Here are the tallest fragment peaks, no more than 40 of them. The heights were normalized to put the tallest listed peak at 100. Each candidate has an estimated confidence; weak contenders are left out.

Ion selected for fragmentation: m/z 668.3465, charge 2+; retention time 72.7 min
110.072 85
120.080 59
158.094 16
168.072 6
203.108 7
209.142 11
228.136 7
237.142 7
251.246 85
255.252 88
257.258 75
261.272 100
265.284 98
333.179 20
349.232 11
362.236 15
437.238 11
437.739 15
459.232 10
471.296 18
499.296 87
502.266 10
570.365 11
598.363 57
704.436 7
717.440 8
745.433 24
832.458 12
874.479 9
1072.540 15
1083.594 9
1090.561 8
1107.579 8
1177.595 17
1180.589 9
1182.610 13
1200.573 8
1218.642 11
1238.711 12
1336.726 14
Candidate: (tmtpro)-GHVFEESQV 99%
Modified residues: a TMTpro tag on the N-terminus
Explained intensity: 41%
Bond coverage: 7 of 8
Measured neutral mass: 1334.678 Da
Order taken from the database: Q8-V9
Fragment annotation:
  110.072 immonium H
  120.080 immonium F
  228.136 y2-H2O+
  333.179 y3+
  362.236 b1+
  437.739 b5++
  471.296 a2+
  499.296 b2+
  502.266 b6++
  570.365 a3+
  598.363 b3+
  717.440 a4+
  745.433 b4+
  874.479 b5+
  1072.540 b7-H2O+
  1090.561 b7+

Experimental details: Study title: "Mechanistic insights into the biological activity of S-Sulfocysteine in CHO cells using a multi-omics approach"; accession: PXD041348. The sample derives from Cricetulus griseus. The study examines how S-sulfocysteine, a cysteine derivative used in feeds, is taken up and metabolized by antibody-producing CHO-K1 GS cells during a fed-batch process. Cells fed cysteine or S-sulfocysteine were sampled over culture days for metabolomics and TMT-based proteomics. These runs are high-pH fractions of one TMT-multiplexed day-10 proteome sample. For digestion, trypsin was used. Acquisition instrument: timsTOF Pro.